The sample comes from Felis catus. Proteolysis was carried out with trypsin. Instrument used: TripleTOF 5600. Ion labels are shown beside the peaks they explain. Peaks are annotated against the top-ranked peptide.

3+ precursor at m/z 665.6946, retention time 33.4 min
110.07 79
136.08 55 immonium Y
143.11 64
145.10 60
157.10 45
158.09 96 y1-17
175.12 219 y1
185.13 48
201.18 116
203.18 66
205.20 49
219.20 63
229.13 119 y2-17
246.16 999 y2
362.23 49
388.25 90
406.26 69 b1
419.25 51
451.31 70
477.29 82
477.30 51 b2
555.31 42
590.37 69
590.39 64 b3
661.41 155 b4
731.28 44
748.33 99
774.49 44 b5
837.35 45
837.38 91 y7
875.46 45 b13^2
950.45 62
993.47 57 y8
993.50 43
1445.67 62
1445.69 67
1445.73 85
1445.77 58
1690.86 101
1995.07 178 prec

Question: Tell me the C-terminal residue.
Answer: R = arginine.

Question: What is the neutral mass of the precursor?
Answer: (m/z − 1.00728) × 3 = 1994.062 Da.

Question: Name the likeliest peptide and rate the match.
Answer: (itraq8)-TALALLDRPSEYDAR (very strong)

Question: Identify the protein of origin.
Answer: Annexin (ANXA13, A0ABI7YC11), residues 120 to 134.

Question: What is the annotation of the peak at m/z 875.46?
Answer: The identity of the m/z 875.46 peak is b13^2: the first 13 residues (TALALLDRPSEYD), charge 2+.

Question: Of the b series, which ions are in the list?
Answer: b1, b2, b3, b4, b5 and b13.